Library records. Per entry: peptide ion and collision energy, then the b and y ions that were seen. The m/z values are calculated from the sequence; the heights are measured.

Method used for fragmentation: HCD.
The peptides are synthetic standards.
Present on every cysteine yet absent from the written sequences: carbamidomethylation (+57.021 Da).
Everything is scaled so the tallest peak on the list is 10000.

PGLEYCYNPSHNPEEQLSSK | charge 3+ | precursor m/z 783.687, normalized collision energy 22
[147.113, 627] y1
[155.081, 2839] b2
[234.145, 855] y2
[268.166, 2683] b3
[321.177, 1318] y3
[397.208, 4297] b4
[434.261, 286] y4
[459.232, 386] y8++
[516.254, 447] y9++
[560.271, 1562] b5
[562.320, 587] y5
[584.783, 2379] y10++
[659.780, 2339] b11++
[676.826, 4309] y12++
[691.362, 422] y6
[716.801, 10000] b12++
[720.302, 848] b6
[733.847, 1555] y13++
[765.328, 482] b13++
[815.379, 1637] y14++
[829.849, 472] b14++
[883.365, 427] b7
[894.370, 504] b15++
[895.394, 2988] y15++
[917.457, 5591] y8
[958.399, 630] b16++
[976.926, 5137] y16++
[997.408, 1133] b8
[1014.941, 326] b17++
[1031.500, 2306] y9
[1041.447, 2805] y17++
[1097.989, 1361] y18++
[1126.500, 2216] y19++
[1168.559, 545] y10
[1181.493, 703] b10

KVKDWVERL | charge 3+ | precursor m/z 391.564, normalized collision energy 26
[132.102, 52] y1
[228.171, 709] b2
[236.150, 146] b4++
[258.661, 457] y4++
[288.203, 908] y2
[329.190, 410] b5++
[351.700, 294] y5++
[378.724, 154] b6++
[417.246, 10000] y3
[471.293, 315] b4
[473.261, 2629] y7++
[516.314, 5093] y4
[522.795, 4829] y8++
[657.372, 335] b5
[702.393, 1720] y5
[817.420, 3257] y6
[945.515, 160] y7

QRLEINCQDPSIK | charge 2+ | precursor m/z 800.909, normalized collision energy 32
[147.113, 1538] y1
[260.197, 1464] y2
[285.167, 362] b2
[347.229, 685] y3
[377.714, 67] b6++
[398.251, 138] b3
[444.282, 10000] y4
[457.729, 160] b7++
[521.759, 68] b8++
[527.294, 765] b4
[559.309, 280] y5
[579.272, 421] b9++
[627.798, 85] b10++
[640.378, 659] b5
[671.314, 172] b11++
[687.367, 117] y6
[727.856, 116] b12++
[736.880, 32] y12++
[754.421, 594] b6
[847.398, 165] y7
[914.451, 287] b7
[961.441, 260] y8
[1042.510, 602] b8
[1074.525, 201] y9
[1157.537, 7612] b9
[1203.567, 47] y10
[1254.590, 51] b10
[1316.651, 129] y11
[1341.622, 529] b11
[1454.706, 254] b12
[1472.753, 42] y12